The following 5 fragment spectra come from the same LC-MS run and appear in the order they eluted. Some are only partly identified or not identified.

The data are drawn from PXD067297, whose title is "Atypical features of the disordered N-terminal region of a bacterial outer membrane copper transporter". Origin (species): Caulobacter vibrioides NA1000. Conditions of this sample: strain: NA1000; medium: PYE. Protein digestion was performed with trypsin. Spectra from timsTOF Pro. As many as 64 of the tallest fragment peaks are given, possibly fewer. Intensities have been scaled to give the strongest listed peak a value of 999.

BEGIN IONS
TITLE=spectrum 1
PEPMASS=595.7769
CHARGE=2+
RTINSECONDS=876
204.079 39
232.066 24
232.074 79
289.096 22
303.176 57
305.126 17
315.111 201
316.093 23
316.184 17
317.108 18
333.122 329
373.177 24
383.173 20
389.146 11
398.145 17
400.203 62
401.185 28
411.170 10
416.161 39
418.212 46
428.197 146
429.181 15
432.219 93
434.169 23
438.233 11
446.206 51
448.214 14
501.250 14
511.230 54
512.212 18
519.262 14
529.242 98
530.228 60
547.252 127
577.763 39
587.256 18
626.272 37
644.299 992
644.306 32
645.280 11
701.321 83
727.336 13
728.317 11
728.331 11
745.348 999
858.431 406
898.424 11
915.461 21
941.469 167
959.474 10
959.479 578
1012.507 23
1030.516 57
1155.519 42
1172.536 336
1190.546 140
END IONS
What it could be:
- C(cam)ATITPDEQR, firm, 99%
Modifications: carbamidomethylation on C1
Precursor error: -0.4 ppm
Matched intensity: 81%
Bond coverage: 8 of 9
Taxon: Caulobacter vibrioides
Precursor neutral mass: 1189.539 Da
Residues the ladder does not order: Q9-R10
Matched peaks: y6 = 745.35; y5 = 644.30; y8 = 959.48; y7 = 858.43; b3 = 333.12; b3-H2O = 315.11; y8-H2O = 941.47; b4-H2O = 428.20; precursor = 1190.55; b5 = 547.25; b5-H2O = 529.24; y3 = 432.22; b2 = 232.07; y9 = 1030.52; y2 = 303.18; b4 = 446.21; a4 = 418.21; a2 = 204.08; b6 = 644.31; y6^2 = 373.18; y9-H2O = 1012.51; precursor-NH3^2 = 587.26; a3 = 305.13; internal TIT = 316.18; a5 = 519.26; y6-H2O = 727.34; y6-NH3 = 728.32

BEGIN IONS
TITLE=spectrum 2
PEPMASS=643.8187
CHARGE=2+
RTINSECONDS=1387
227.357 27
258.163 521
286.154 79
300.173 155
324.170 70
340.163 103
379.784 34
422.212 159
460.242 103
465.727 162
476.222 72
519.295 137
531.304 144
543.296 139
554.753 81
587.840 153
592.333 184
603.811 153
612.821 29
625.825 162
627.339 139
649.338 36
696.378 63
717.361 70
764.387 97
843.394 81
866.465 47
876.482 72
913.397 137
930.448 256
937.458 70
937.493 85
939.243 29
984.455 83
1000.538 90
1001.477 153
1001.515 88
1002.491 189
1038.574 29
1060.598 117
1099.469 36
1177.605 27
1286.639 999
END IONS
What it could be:
- WVASM(ox)VADVHR, good, 90%
Modifications: oxidation on M5
Precursor error: -0.7 ppm
Matched intensity: 44%
Bond coverage: 4 of 10
Taxon: Caulobacter vibrioides
Precursor neutral mass: 1285.623 Da
Residues the ladder does not order: W1-V2, V6-R11
Matched peaks: precursor = 1286.64; a2 = 258.16; y8 = 930.45; y8^2 = 465.73; y7^2 = 422.21; y9 = 1001.48; y9-NH3 = 984.46; b2 = 286.15; y6 = 696.38

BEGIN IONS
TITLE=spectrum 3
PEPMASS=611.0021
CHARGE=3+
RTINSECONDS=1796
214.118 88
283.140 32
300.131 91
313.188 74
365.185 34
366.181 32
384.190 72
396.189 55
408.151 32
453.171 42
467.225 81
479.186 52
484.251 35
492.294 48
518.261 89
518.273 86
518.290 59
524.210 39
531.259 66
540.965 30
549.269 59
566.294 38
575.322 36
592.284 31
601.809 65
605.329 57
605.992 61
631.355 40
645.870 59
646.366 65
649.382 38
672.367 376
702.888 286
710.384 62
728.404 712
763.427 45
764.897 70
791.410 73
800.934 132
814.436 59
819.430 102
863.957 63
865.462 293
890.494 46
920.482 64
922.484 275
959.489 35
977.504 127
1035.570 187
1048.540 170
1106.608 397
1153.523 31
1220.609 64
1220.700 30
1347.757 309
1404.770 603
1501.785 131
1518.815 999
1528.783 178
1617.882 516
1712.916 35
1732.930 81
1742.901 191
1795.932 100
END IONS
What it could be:
- VNVNGGAIAIGHPIGASGAR, firm, 99%
Modifications: none
Precursor error: -0.8 ppm
Matched intensity: 65%
Bond coverage: 12 of 19
Taxon: Caulobacter vibrioides
Precursor neutral mass: 1829.984 Da
Residues the ladder does not order: V1-N2, A7-I8, G15-R20
Matched peaks: y17 = 1518.82; y8 = 728.40; y16 = 1404.77; y18 = 1617.88; y12 = 1106.61; y15 = 1347.76; y9 = 865.46; y16^2 = 702.89; y10 = 922.48; y11 = 1035.57; y18-NH3^2 = 800.93; y17-NH3 = 1501.79; internal NGGA = 300.13; b2 = 214.12; y6 = 518.27; b5-NH3 = 467.23; b3 = 313.19; y8-H2O = 710.38; y11^2 = 518.29; y14^2 = 645.87; precursor-NH3^3 = 605.33; y7 = 631.36; b5 = 484.25
Probable second peptide in the scan: TAAGTFPSIAER (2+), giving b6 = 549.27; y6 = 672.37; y8 = 920.48; y9 = 977.50; y10 = 1048.54

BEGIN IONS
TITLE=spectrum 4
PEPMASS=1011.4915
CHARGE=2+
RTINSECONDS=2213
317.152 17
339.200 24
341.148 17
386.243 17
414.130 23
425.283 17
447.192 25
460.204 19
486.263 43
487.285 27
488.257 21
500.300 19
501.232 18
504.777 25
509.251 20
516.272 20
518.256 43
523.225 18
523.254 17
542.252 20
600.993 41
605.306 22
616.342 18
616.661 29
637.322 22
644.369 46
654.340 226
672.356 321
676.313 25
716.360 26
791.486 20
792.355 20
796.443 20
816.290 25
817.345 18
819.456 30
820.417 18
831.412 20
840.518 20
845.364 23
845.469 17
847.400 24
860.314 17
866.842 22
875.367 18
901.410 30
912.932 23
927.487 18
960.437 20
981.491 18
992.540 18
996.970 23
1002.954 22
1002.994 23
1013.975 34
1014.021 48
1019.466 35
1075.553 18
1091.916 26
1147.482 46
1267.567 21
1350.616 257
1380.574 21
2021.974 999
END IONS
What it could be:
- LSLGDSVPAYDSGELNAEGK, tentative, 60%
- none of these, tentative, 40%
Precursor neutral mass: 2020.968 Da
Matched peaks: precursor = 2021.97; b7 = 672.36; y13 = 1350.62; b7-H2O = 654.34; y5 = 518.26; y10 = 1019.47; y5-NH3 = 501.23

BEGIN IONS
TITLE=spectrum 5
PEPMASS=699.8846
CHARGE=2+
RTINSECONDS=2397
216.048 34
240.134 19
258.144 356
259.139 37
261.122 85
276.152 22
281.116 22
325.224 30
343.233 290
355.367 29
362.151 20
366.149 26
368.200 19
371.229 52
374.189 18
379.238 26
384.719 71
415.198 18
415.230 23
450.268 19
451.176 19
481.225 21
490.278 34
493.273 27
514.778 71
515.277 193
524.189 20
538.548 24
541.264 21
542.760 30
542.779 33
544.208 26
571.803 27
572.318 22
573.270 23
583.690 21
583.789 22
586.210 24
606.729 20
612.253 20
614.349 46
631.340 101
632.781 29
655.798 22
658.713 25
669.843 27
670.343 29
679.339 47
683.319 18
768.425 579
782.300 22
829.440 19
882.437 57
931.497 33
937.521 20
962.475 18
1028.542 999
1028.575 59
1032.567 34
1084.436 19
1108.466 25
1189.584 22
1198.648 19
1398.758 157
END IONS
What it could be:
- SLGLPYPGGPALEK, firm, 99%
Modifications: none
Precursor error: -0.6 ppm
Matched intensity: 68%
Bond coverage: 7 of 13
Taxon: Caulobacter vibrioides
Precursor neutral mass: 1397.755 Da
Residues the ladder does not order: S1-L2, P7-G8, G9-L12, E13-K14
Matched peaks: y10 = 1028.54; y8 = 768.43; b3 = 258.14; a4 = 343.23; precursor = 1398.76; b6 = 631.34; internal PY = 261.12; y10^2 = 514.78; y8^2 = 384.72; b4 = 371.23; y6 = 614.35; y9 = 931.50; internal PGGPAL = 493.27; y2 = 276.15; b3-H2O = 240.13; b5-H2O = 450.27; y12 = 1198.65; internal PYPG = 415.20